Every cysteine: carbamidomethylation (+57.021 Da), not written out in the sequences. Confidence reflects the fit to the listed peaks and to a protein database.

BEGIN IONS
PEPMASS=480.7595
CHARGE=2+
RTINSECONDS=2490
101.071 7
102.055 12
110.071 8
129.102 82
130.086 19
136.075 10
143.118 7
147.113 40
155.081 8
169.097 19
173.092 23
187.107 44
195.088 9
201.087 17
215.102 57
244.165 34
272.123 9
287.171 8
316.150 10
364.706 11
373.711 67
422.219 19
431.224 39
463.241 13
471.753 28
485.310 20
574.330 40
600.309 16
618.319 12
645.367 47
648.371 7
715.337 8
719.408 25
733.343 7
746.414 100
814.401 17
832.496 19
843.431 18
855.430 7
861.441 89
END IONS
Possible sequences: {"VDTAGRVDK": "99%"}
Formula: C39H69N13O15
Share of listed intensity explained: 75%
Bond coverage: 6 of 8
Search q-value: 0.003
Cleavage: one end was not made by the enzyme
Labelled peaks: 147.11 y1, 574.33 y5, 645.37 y6, 746.41 y7, 373.71 y7^2+, 861.44 y8, 431.22 y8^2+, 215.10 b2, 316.15 b3, 600.31 b6, 814.40 b8, 129.10 y1-18, 130.09 y1-17, 364.71 y7-18^2+, 843.43 y8-18, 422.22 y8-18^2+, 187.11 a2, 471.75 parent-18^2+, 155.08 internal TA-18, 173.09 internal TA

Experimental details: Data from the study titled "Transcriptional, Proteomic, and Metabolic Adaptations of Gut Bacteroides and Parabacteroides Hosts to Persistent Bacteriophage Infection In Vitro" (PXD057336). Enzyme: trypsin. Note that the data were acquired on Orbitrap Exploris 480 with HCD fragmentation.